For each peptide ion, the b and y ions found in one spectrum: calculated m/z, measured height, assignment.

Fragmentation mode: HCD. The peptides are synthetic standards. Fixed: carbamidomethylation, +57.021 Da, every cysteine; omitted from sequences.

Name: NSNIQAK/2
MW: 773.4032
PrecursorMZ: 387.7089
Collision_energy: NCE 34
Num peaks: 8
147.113 100 y1
202.082 29 b2
218.150 43 y2
316.125 2 b3
346.208 23 y3
459.293 26 y4
573.336 13 y5
660.367 12 y6

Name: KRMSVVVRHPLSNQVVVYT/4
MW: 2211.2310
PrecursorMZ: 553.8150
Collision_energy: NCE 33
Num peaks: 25
120.066 42 y1
283.129 31 y2
285.203 1 b2
351.210 1 b6++
382.197 1 y3
397.569 1 b10+++
435.264 1 b11+++
464.275 3 b12+++
478.795 5 b8++
502.289 13 b13+++
503.276 3 b4
544.975 100 b14+++
547.324 24 b9++
577.998 30 b15+++
595.851 1 b10++
602.344 2 b5
611.021 7 b16+++
652.393 8 b11++
695.909 2 b12++
706.886 2 y12++
752.930 12 b13++
816.959 33 b14++
866.494 26 b15++
916.028 18 b16++
965.562 5 b17++

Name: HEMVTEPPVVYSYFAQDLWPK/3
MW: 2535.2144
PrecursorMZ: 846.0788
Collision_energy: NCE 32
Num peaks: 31
147.113 10 y1
244.166 73 y2
267.109 12 b2
364.158 3 b6++
398.149 7 b3
412.684 29 b7++
430.245 31 y3
461.210 21 b8++
497.218 16 b4
510.745 14 b9++
543.329 9 y4
560.279 15 b10++
598.265 7 b5
641.810 4 b11++
658.356 8 y5
727.308 100 b6
786.414 12 y6
824.361 15 b7
840.392 2 b14++
857.452 24 y7
905.464 4 y15++
1004.520 25 y8
1020.482 45 b9
1119.550 27 b10
1167.583 10 y9
1254.615 17 y10
1282.614 4 b11
1369.646 2 b12
1417.679 11 y11
1516.747 4 y12
1532.709 2 b13

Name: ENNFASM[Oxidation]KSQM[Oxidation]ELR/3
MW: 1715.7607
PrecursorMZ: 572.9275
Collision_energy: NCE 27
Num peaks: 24
175.119 3 y1
244.093 9 b2
282.644 1 y4++
288.203 6 y2
346.673 1 y5++
358.136 6 b3
390.189 1 y6++
417.246 2 y3
454.237 9 y7++
505.204 3 b4
527.755 13 y8++
564.281 9 y4
571.271 73 y9++
576.241 1 b5
577.251 1 b10++
606.789 100 y10++
680.323 30 y11++
692.340 4 y5
737.345 23 y12++
779.372 7 y6
794.366 3 y13++
907.467 2 y7
1141.534 1 y9
1212.571 1 y10

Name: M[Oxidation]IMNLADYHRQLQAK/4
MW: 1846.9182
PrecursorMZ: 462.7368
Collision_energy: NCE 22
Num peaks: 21
147.113 10 y1
261.127 7 b2
294.175 2 y7+++
294.179 2 y5++
348.530 24 y8+++
372.230 4 y6++
386.872 7 y9+++
410.551 7 y10+++
440.759 10 y7++
486.260 7 y12+++
506.210 15 b4
522.291 19 y8++
529.940 29 y13+++
567.635 3 y14+++
579.804 100 y9++
615.323 53 y10++
619.294 25 b5
671.865 12 y11++
728.886 14 y12++
794.407 3 y13++
805.358 3 b7